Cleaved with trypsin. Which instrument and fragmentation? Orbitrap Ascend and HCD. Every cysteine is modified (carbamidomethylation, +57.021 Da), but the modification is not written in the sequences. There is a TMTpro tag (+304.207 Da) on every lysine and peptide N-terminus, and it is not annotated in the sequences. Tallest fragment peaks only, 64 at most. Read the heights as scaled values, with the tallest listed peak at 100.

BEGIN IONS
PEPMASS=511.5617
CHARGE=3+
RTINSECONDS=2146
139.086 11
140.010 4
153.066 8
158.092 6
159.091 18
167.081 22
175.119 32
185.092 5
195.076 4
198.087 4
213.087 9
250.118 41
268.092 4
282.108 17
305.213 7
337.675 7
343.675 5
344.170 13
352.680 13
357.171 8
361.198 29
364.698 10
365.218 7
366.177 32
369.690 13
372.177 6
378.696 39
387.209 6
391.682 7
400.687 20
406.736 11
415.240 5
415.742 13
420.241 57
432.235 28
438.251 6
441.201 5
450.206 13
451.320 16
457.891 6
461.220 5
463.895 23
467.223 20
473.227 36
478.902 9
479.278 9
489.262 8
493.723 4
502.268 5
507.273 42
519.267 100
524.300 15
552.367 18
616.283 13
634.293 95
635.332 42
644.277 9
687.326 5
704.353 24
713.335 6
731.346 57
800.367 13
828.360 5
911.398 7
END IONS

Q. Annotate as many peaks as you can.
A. 175.119 y(1) +R | 361.198 y(2) +W | 432.235 y(3) +A | 519.267 y(4) +S | 634.293 y(5) +D | 731.346 y(6) +P | 366.177 y(6)^2+ | 420.241 b(1) +D | 507.273 b(2) +S | 635.332 b(3) +Q | 158.092 y(1)-NH3 | 344.170 y(2)-NH3 | 616.283 y(5)-H2O | 713.335 y(6)-H2O | 357.171 y(6)-H2O^2+ | 800.367 y(7)-H3PO4 | 400.687 y(7)-H3PO4^2+ | 489.262 b(2)-H2O | 704.353 b(4)-H3PO4 | 479.278 a(2) | 478.902 prec-H3PO4^3+ | 185.092 int. PD-CO | 213.087 int. PD | 159.091 immonium W | 305.213 tag ion

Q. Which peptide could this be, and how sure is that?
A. DSQS[Phospho]PDSAWR 99%

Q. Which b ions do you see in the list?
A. b1, b2 and b3.

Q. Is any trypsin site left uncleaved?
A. No missed cleavages.